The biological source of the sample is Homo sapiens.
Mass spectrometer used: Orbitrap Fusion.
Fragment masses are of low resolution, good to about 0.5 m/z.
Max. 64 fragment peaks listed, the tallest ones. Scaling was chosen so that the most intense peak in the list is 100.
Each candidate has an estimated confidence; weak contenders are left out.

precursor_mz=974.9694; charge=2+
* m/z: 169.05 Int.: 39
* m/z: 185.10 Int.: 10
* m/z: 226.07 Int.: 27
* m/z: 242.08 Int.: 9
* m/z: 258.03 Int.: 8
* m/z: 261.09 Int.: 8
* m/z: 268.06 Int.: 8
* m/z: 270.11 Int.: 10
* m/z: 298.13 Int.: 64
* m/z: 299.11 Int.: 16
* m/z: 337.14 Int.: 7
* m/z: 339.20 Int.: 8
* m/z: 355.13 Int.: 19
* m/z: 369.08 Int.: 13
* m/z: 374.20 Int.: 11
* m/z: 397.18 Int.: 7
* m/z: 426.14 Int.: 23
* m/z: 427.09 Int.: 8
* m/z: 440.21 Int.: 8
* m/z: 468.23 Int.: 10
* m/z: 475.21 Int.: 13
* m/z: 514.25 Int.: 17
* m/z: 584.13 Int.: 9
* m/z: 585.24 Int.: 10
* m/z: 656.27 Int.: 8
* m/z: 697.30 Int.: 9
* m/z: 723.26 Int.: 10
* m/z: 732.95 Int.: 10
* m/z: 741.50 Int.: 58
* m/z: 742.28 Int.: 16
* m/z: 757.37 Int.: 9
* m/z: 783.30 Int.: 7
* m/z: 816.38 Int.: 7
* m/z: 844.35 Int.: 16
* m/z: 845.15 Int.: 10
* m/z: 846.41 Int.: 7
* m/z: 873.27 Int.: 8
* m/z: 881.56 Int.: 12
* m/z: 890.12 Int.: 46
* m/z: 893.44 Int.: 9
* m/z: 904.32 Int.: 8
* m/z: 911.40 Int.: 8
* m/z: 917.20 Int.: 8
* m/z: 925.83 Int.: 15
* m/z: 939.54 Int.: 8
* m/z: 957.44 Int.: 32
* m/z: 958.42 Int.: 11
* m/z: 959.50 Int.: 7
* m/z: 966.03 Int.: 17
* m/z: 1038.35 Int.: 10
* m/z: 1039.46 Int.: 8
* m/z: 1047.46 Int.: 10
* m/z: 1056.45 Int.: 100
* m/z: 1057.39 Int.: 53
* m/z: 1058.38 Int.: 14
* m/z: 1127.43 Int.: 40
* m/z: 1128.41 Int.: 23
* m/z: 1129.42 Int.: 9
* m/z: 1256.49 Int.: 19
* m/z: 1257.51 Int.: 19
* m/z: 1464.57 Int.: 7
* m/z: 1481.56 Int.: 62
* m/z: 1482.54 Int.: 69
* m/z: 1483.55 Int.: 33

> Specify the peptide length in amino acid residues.
A total of 21 residues.

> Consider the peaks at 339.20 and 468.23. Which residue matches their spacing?
The interval measures 129.03 and matches glutamate (E), residue mass 129.04.

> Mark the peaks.
242.08 -> y2, 514.25 -> y6, 585.24 -> y7, 656.27 -> y8, 757.37 -> y9, 844.35 -> y10, 1056.45 -> y12, 1127.43 -> y13, 1256.49 -> y14, 1481.56 -> y16, 741.50 -> y16++, 890.12 -> y19++, 925.83 -> y20++, 268.06 -> b3, 339.20 -> b4, 468.23 -> b5, 893.44 -> b9, 1038.35 -> y12-H2O, 966.03 -> precursor-H2O++, 845.15 -> y10 M+1, 1039.46 -> y12-H2O M+1, 1057.39 -> y12 M+1, 1128.41 -> y13 M+1, 1482.54 -> y16 M+1

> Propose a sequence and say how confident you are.
1) VAPAEPQEAPDSTAAGGSASK[+8.0142] - near certain, 99%